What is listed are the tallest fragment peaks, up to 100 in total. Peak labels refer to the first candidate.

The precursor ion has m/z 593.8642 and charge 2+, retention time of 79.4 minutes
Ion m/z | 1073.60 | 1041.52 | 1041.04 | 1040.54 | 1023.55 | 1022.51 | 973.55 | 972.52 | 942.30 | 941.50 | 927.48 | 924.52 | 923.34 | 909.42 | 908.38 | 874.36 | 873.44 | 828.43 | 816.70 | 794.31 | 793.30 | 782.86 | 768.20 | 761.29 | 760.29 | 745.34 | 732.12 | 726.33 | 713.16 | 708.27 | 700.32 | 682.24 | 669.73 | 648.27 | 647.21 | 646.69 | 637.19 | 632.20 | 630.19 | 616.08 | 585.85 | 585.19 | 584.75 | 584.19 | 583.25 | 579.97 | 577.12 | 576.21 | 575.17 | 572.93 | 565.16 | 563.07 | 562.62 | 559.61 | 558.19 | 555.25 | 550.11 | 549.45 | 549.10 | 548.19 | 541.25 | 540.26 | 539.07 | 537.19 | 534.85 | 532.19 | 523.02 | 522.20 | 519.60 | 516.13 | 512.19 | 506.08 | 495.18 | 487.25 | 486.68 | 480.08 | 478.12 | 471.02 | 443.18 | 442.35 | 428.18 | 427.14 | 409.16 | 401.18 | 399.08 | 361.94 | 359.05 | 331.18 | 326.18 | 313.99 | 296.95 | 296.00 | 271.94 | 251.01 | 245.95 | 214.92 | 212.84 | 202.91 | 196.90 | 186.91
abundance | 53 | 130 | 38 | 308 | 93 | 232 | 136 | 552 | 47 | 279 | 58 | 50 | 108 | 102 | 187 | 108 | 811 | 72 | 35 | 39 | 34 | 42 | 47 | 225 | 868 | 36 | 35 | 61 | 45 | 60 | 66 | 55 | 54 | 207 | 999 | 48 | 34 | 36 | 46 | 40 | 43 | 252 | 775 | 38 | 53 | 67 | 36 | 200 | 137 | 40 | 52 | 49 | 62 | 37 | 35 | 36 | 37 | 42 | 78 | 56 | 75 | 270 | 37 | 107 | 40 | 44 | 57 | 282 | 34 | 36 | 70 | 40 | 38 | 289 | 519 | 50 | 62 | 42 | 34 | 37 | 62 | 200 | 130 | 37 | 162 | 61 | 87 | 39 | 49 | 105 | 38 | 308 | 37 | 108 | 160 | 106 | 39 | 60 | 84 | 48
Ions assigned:
* 245.95 = y2
* 359.05 = y3
* 487.25 = y4
* 647.21 = y5
* 760.29 = y6
* 873.44 = y7
* 972.52 = y8
* 486.68 = y8^2
* 1073.60 = y9
* 537.19 = y9^2
* 214.92 = b2
* 313.99 = b3
* 427.14 = b4
* 540.26 = b5
* 700.32 = b6
* 828.43 = b7
* 941.50 = b8
* 1040.54 = b9
* 196.90 = b2-18
* 296.00 = b3-18
* 409.16 = b4-18
* 522.20 = b5-18
* 682.24 = b6-18
* 1022.51 = b9-18
* 584.75 = p-18^2
* 428.18 = b4 M+1
* 523.02 = b5-18 M+1
* 541.25 = b5 M+1
* 648.27 = y5 M+1
* 761.29 = y6 M+1
* 874.36 = y7 M+1
* 942.30 = b8 M+1
* 973.55 = y8 M+1
* 1023.55 = b9-18 M+1
Hits:
* LTVLLC[Carbamidomethyl]QLVK (prob. 99%)
Calculated mass: 1185.7155 Da | Error: -1.4 ppm | Intensity explained: 69% | Bond coverage: 9 of 9 | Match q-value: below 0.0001 | Measured neutral mass: 1185.714 Da | Residues the ladder does not order: none

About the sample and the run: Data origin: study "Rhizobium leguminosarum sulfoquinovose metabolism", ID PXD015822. The biological source of the sample is Rhizobium cf. leguminosarum. Sample conditions: material: whole cell lysate; treatment: sulfoquinovose. The proteins had been digested by trypsin. How were the spectra acquired? On LTQ Orbitrap Elite, using CID. MS2 resolution: low (0.5 m/z tolerance).